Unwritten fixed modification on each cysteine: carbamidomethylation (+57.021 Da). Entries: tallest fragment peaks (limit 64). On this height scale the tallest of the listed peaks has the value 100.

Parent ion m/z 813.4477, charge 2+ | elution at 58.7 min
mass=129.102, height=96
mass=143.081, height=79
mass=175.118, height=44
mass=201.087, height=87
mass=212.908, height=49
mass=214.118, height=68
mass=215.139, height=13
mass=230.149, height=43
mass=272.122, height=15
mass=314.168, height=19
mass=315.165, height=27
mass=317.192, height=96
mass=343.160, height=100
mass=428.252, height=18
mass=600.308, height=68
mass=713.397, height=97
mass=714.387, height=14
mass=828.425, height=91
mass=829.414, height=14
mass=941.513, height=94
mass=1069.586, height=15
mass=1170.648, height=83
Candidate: AAAEITKLDLPADAAR
Confidence in the match: 0.99
Mods: none
Calculated mass: 1624.8784 Da
Intensity explained: 85%
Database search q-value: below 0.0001
Observed mass: 1624.881 Da
Order not fixed by the main ion series: P11-D13
Marked peaks:
mass=129.102, height=96 n/a
mass=143.081, height=79 b2
mass=175.118, height=44 y1
mass=201.087, height=87 int(AE)
mass=212.908, height=49 n/a
mass=214.118, height=68 b3
mass=215.139, height=13 int(IT)
mass=230.149, height=43 int(TK)
mass=272.122, height=15 int(AAE)
mass=314.168, height=19 int(AEI)
mass=315.165, height=27 a4
mass=317.192, height=96 y3
mass=343.160, height=100 b4
mass=428.252, height=18 n/a
mass=600.308, height=68 y6
mass=713.397, height=97 y7
mass=714.387, height=14 n/a
mass=828.425, height=91 y8
mass=829.414, height=14 n/a
mass=941.513, height=94 y9
mass=1069.586, height=15 y10
mass=1170.648, height=83 y11

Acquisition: Source organism: Microbacterium sp. LEw-1055. Proteins separated by SDS-PAGE, bands sliced and digested with trypsin; peptides analysed by nanoLC-MS/MS on a Q Exactive HF with a 180-min gradient. Experimental condition: strain: Viu22. For digestion, trypsin was used. Measurements were performed with Q Exactive HF as the instrument.